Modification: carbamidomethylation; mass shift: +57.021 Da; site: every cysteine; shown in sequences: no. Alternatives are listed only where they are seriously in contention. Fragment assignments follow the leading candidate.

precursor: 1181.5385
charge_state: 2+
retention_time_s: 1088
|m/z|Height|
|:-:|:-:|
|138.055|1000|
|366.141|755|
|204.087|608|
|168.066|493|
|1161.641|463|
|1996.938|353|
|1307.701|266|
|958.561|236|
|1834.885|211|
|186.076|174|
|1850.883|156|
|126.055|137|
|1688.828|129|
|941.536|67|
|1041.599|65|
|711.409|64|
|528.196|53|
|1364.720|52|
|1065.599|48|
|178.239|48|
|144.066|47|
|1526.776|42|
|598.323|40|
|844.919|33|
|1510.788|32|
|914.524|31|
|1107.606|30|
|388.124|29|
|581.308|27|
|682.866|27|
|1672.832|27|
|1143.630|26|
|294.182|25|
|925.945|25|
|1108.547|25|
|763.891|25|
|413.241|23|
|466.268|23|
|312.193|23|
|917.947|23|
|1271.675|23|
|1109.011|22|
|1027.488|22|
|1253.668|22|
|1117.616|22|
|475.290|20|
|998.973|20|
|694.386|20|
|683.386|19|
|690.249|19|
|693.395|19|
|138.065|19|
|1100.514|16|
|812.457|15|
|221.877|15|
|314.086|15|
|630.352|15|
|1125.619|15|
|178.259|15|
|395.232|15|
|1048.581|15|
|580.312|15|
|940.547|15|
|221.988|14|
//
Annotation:
* 475.290 = y_4+
* 312.193 = b_3+ +TPL
* 413.241 = b_4+ +T
* 598.323 = b_6+ +AN
* 711.409 = b_7+ +I
* 812.457 = b_8+ +T
* 630.352 = y_6-NH3+
* 294.182 = b_3-H2O+
* 395.232 = b_4-H2O+
* 466.268 = b_5-H2O+
* 580.312 = b_6-H2O+
* 693.395 = b_7-H2O+
* 694.386 = b_7-NH3+
* 138.055 = HexNAc fragment
* 144.066 = HexNAc fragment
* 168.066 = HexNAc-2H2O
* 186.076 = HexNAc-H2O
* 204.087 = HexNAc
* 366.141 = HexHexNAc
* 528.196 = Hex2HexNAc
* 682.866 = Y2++
* 763.891 = Y3++
* 844.919 = Y4++
* 925.945 = Y5++
* 958.561 = Y0+
* 1161.641 = Y1+
* 1307.701 = Y1+Fuc+
* 1364.720 = Y2+
* 1510.788 = Y2+Fuc+
* 1526.776 = Y3+
* 1688.828 = Y4+
* 1850.883 = Y5+
Peptide: TPLTAN[Glycan:HexNAc3Hex4Fuc1]ITK, good, 90%
PTMs: an N-glycan of composition HexNAc3Hex4Fuc1 on N6; Molecular formula: C96H164N14O53; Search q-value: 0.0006; Neutral mass: 2361.062 Da; Residues the ladder does not order: T1-L3

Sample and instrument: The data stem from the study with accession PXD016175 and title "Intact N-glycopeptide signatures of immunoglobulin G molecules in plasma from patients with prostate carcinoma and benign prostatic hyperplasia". In terms of species, the sample is from Homo sapiens. The study asks whether site-specific intact N-glycopeptide profiles of plasma immunoglobulin G can tell prostate carcinoma apart from benign prostatic hyperplasia before surgery. Purified plasma IgG from patients in each group was digested, enriched for glycopeptides and analysed by label-free LC-MS/MS, giving subclass- and site-specific quantification. The digest was prepared with trypsin. Measured on Orbitrap Fusion Lumos (HCD).